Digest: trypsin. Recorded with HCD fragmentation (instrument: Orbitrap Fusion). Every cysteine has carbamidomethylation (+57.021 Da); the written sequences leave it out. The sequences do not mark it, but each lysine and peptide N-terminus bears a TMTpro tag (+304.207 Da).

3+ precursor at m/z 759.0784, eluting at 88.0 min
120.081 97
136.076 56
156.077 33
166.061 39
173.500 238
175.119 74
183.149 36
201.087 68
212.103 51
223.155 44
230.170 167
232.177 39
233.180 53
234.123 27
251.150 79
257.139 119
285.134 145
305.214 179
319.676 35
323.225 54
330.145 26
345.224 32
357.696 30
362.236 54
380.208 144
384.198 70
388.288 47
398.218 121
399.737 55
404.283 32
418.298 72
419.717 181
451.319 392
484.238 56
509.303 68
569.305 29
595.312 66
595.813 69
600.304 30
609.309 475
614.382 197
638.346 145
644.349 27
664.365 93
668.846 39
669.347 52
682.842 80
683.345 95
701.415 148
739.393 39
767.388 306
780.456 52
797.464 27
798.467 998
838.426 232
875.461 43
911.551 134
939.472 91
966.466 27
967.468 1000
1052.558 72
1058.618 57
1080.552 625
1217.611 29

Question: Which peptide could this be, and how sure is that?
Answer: {"GFEEAEIHFLPSYK": 0.99}

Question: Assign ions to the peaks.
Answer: 120.081 (immonium F) | 136.076 (immonium Y) | 201.087 (int EA) | 223.155 (int IH-CO) | 251.150 (int IH) | 257.139 (int HF-CO) | 285.134 (int HF) | 305.214 (cleaved tag) | 362.236 (b1) | 398.218 (int IHF) | 399.737 (y4^2) | 451.319 (y1) | 509.303 (b2) | 600.304 (b8-H2O^2) | 609.309 (b8^2) | 614.382 (y2) | 638.346 (b3) | 682.842 (b9^2) | 683.345 (b9^2 isotope) | 701.415 (y3) | 739.393 (a4) | 767.388 (b4) | 780.456 (y4-H2O) | 798.467 (y4) | 838.426 (b5) | 875.461 (y12-NH3^2) | 911.551 (y5) | 939.472 (a6) | 967.468 (b6) | 1052.558 (a7) | 1058.618 (y6) | 1080.552 (b7) | 1217.611 (b8)

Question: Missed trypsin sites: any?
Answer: Missed cleavages: none.

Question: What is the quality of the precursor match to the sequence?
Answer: The error is -2.1 ppm relative to the theoretical m/z of 759.0800.